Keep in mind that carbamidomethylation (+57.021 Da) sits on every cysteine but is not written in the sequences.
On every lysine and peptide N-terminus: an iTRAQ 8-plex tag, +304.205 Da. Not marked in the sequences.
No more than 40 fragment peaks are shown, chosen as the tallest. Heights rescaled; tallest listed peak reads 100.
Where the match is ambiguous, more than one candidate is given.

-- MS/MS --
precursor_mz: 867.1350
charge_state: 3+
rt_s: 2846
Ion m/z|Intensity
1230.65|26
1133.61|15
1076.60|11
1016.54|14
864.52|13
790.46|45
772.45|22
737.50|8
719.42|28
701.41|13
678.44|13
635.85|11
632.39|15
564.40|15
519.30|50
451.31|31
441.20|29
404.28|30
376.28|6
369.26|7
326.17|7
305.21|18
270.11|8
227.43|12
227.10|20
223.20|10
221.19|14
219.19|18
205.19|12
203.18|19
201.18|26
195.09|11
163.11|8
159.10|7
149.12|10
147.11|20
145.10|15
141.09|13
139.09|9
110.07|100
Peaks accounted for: [(451.31, "y1 +K"), (564.40, "y2 +L"), (678.44, "y3 +N"), (864.52, "y4 +W"), (1076.60, "y6 +PD"), (1133.61, "y7 +G"), (635.85, "y8^2+ +H"), (404.28, "b1 +V"), (519.30, "b2 +D"), (632.39, "b3 +L"), (719.42, "b4 +S"), (790.46, "b5 +A"), (1016.54, "b7 +PE"), (1230.65, "b9 +VD"), (701.41, "b4-H2O"), (772.45, "b5-H2O"), (376.28, "a1"), (195.09, "internal HG"), (227.10, "internal PE"), (270.11, "internal GPD"), (326.17, "internal PEV"), (441.20, "internal PEVD"), (110.07, "immonium H")]
Shortlist: {"VDLSAPEVDVHGPDWNLK": "99%"}
Elemental formula: C103[13C]14H183N29[15N]2O35
Matched intensity: 70%
Backbone bonds with an ion: 14 of 17

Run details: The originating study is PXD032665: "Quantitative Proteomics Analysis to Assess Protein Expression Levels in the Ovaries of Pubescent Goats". The sample originates from Capra hircus. Experimental condition: strain: Anhui white goat; material: ovary; itraq mix: prepubertal and pubertal ovaries. The digestion used trypsin. MS used: Q Exactive HF.